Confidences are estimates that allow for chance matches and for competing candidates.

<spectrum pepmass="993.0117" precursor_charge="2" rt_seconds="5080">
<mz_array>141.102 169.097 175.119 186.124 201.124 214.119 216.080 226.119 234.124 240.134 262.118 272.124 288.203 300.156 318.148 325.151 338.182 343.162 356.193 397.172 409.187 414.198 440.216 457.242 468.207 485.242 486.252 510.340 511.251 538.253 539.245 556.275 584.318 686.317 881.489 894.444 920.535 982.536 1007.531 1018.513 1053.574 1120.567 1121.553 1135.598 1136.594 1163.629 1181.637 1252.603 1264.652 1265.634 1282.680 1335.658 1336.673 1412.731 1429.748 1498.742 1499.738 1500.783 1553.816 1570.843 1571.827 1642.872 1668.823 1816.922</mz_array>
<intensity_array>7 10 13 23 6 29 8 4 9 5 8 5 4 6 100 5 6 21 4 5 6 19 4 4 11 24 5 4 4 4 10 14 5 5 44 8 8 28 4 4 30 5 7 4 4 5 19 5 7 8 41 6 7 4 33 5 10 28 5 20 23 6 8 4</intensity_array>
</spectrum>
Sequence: NVEAAAFTQATPSLVFYR (prob. 0.99)
Modifications: none; Chemical formula: C91H137N23O27; Precursor mass error: +1.7 ppm; Intensity explained: 62%; Backbone bonds with an ion: 14 of 17; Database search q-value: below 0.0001; Order not shown by the fragments: N1-V2, P12-L14
Ions assigned:
m/z 881.489: y7+
m/z 1282.680: y11+
m/z 1429.748: y12+
m/z 1053.574: y9+
m/z 214.119: b2+
m/z 1500.783: b15+
m/z 982.536: y8+
m/z 485.242: b5+
m/z 1571.827: y14+
m/z 186.124: a2+
m/z 343.162: b3+
m/z 1181.637: y10+
m/z 414.198: b4+
m/z 556.275: b6+
m/z 175.119: y1+
m/z 468.207: b5-NH3+
m/z 539.245: b6-NH3+
m/z 1264.652: y11-H2O+
m/z 1642.872: y15+
m/z 201.124: internal SL
m/z 338.182: y2+
m/z 300.156: internal VEA
m/z 584.318: y4+
m/z 272.124: internal EAA
m/z 1553.816: y14-H2O+
m/z 686.317: b7-NH3+
m/z 397.172: b4-NH3+
m/z 325.151: b3-H2O+
m/z 1163.629: y10-H2O+
m/z 1412.731: y12-NH3+
m/z 457.242: a5+

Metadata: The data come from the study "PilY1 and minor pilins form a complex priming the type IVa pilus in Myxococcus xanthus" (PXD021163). organism=Myxococcus xanthus DK 1622. Recorded for this sample: strain: DK1622 derivative. The enzyme used for digestion was trypsin. Data were collected on Q Exactive.